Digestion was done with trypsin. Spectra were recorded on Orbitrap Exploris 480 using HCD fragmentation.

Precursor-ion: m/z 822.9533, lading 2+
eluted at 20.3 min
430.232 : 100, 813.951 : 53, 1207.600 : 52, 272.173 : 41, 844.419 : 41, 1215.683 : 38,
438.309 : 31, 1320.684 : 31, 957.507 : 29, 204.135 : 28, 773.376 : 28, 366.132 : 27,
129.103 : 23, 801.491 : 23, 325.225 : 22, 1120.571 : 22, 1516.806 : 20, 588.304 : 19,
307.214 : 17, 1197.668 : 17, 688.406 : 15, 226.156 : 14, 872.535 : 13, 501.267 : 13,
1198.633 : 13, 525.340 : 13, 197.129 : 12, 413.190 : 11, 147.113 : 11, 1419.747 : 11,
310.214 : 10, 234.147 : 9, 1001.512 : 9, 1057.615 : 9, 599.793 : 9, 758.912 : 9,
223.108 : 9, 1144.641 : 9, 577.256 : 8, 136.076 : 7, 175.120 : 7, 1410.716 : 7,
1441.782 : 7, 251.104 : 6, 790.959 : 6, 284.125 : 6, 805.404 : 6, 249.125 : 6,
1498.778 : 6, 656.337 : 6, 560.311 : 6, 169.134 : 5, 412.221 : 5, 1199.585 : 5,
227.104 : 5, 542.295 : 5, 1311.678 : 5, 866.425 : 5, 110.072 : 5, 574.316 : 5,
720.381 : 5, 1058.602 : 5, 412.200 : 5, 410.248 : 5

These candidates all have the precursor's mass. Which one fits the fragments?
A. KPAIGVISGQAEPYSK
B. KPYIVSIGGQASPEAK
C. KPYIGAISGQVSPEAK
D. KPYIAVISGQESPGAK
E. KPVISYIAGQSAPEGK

Best fit: E

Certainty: 99%
Interpreted peaks:
147.113,y1+
204.135,y2+
430.232,y4+
501.267,y5+
588.304,y6+
773.376,y8+
844.419,y9+
957.507,y10+
1120.571,y11+
1207.600,y12+
1320.684,y13+
1419.747,y14+
1516.806,y15+
758.912,y15++
226.156,b2+
325.225,b3+
438.309,b4+
525.340,b5+
688.406,b6+
801.491,b7+
872.535,b8+
1057.615,b10+
1144.641,b11+
1215.683,b12+
1441.782,b14+
1498.778,b15+
129.103,y1-H2O+
412.221,y4-H2O+
307.214,b3-H2O+
1197.668,b12-H2O+
1198.633,b12-NH3+
813.951,p-H2O++
169.134,internal PV-CO
197.129,internal PV
223.108,internal SY-CO
227.104,internal PE
251.104,internal SY
284.125,internal PEG
310.214,internal PVI
560.311,internal PVISY
136.076,imm. Y